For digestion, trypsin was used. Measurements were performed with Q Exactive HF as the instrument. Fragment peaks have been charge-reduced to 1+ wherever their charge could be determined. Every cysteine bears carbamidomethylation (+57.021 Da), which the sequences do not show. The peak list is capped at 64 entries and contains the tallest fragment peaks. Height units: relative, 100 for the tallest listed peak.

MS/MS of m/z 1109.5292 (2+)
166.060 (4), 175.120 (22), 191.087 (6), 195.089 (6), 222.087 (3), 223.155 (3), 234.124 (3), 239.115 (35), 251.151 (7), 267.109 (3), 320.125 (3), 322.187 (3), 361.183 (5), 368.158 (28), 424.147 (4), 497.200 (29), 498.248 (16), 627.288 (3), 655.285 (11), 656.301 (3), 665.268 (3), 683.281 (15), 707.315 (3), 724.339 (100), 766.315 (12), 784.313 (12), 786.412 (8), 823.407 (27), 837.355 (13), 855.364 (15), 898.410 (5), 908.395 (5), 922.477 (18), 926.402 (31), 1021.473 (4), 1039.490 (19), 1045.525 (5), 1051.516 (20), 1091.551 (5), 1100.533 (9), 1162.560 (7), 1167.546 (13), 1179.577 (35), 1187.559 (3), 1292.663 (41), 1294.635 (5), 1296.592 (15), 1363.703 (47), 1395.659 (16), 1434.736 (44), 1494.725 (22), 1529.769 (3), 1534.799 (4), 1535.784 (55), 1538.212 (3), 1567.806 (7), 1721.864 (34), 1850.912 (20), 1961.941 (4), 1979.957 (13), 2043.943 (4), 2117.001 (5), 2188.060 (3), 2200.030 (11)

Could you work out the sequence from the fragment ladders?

The precursor sits at m/z 1109.5292 with charge 2+, so the neutral mass is 2217.044 Da.

The y ladder begins at 19.018 (water plus a proton) and is read from the C-terminus:
y1 175.120: +156.102 = R
y 361.183: +186.063 = perhaps W, or A + D, or E + G (order unknown)
y 498.248: +137.065 = H
y 627.288: +129.040 = E
y 724.339: +97.051 = P
y 823.407: +99.068 = V
y 922.477: +99.070 = V
y 1051.516: +129.039 = E
y 1179.577: +128.061 = Q
y 1292.663: +113.086 = L/I
y 1363.703: +71.040 = A
y 1434.736: +71.033 = A
y 1535.784: +101.048 = T
y 1721.864: +186.080 = W
y 1850.912: +129.048 = E
y 1979.957: +129.045 = E
y 2117.001: +137.044 = H
Interval from the last y ion to the full peptide (MH+): 101.05 = T

b ions in order from the N-terminus, measured from a proton (1.007):
b2 239.115: +238.108 = perhaps H + T (order unknown)
b3 368.158: +129.043 = E
b4 497.200: +129.042 = E
b5 683.281: +186.081 = W
b7 855.364: +172.083 = perhaps A + T (order unknown)
b8 926.402: +71.038 = A
b9 1039.490: +113.088 = L/I
b10 1167.546: +128.056 = Q
b11 1296.592: +129.046 = E
b12 1395.659: +99.067 = V
b13 1494.725: +99.066 = V
b 2043.943: +549.218 = an unassigned stretch
From the final b ion to the whole peptide (MH+ minus water): 156.10 = R

Sequence with mass gaps: THEEWTAALQEVVPEH[186.063]R. I and L are not distinguished.

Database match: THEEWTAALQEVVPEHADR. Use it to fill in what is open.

186.063 Da is AD, whose residues add up to 186.064.
Total: 2217.045 Da calculated, 2217.044 Da from the precursor.

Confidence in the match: 99%
Ion assignments: 724.339 -> y6; 1535.784 -> y14; 1363.703 -> y12; 1434.736 -> y13; 1292.663 -> y11; 1179.577 -> y10; 239.115 -> b2; 1721.864 -> y15; 926.402 -> b8; 497.200 -> b4; 368.158 -> b3; 823.407 -> y7; 1494.725 -> b13; 175.120 -> y1; 1850.912 -> y16; 1051.516 -> y9; 1039.490 -> b9; 922.477 -> y8; 1395.659 -> b12; 498.248 -> y4; 1296.592 -> b11; 683.281 -> b5; 855.364 -> b7; 837.355 -> b7-H2O; 1979.957 -> y17; 1167.546 -> b10; 766.315 -> b6-H2O; 655.285 -> a5; 1100.533 -> prec-H2O 2+; 1162.560 -> y10-NH3; 908.395 -> b8-H2O; 361.183 -> y3; 898.410 -> a8; 2117.001 -> y18; 1961.941 -> y17-H2O; 1021.473 -> b9-H2O; 2043.943 -> b18; 707.315 -> y6-NH3; 665.268 -> b5-H2O; 267.109 -> internal-HE; 627.288 -> y5